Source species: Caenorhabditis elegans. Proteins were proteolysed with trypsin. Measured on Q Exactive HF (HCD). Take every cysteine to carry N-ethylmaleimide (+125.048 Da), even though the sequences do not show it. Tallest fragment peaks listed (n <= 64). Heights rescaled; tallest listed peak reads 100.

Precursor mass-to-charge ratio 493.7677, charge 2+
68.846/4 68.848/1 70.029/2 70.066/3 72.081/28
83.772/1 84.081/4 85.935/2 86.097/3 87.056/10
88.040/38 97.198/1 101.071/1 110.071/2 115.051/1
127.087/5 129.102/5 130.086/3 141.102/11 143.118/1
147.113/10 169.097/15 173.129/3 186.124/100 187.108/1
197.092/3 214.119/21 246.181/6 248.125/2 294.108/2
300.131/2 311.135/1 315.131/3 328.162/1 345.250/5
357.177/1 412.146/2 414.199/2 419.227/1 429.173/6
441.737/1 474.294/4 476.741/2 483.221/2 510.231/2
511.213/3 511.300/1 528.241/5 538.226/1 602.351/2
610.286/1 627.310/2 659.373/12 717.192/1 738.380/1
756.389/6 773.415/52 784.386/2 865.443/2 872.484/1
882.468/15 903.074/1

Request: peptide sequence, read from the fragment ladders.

Precursor m/z = 493.7677, charge = 2+, neutral mass = 985.521 Da.

y-ion ladder, read starting at the C-terminus, from H2O plus a proton (19.018):
y1 147.113: +128.095 = K
y2 246.181: +99.068 = V
y3 345.250: +99.069 = V
y4 474.294: +129.044 = E
y5 602.351: +128.057 = Q
y6 659.373: +57.022 = G
y7 773.415: +114.042 = N
y8 872.484: +99.069 = V
What remains between the final y ion and the whole peptide (MH+)? 114.04 = N

b ions, from the N-terminus, starting at a proton (1.007):
b2 214.119: +213.112 = a gap that may be G + R, or N + V (this step gives no order)
b3 328.162: +114.043 = N

Calculated mass 985.519 Da; matched peptide NVNGQEVVK.

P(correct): 99%
Assignments: Imm-V = 72.08, Imm-K-NH3 = 84.08, a1 = 87.06, Imm-Q = 101.07, y1-H2O = 129.10, y1-NH3 = 130.09, y1 = 147.11, a2 = 186.12, b2-NH3 = 197.09, b2 = 214.12, y2 = 246.18, internal NGQ = 300.13, b3-NH3 = 311.14, internal GQE = 315.13, b3 = 328.16, y3 = 345.25, internal QEV = 357.18, internal GQEV = 414.20, internal NGQE = 429.17, y4 = 474.29, y5 = 602.35, y6 = 659.37, y7-NH3 = 756.39, y7 = 773.42, y8 = 872.48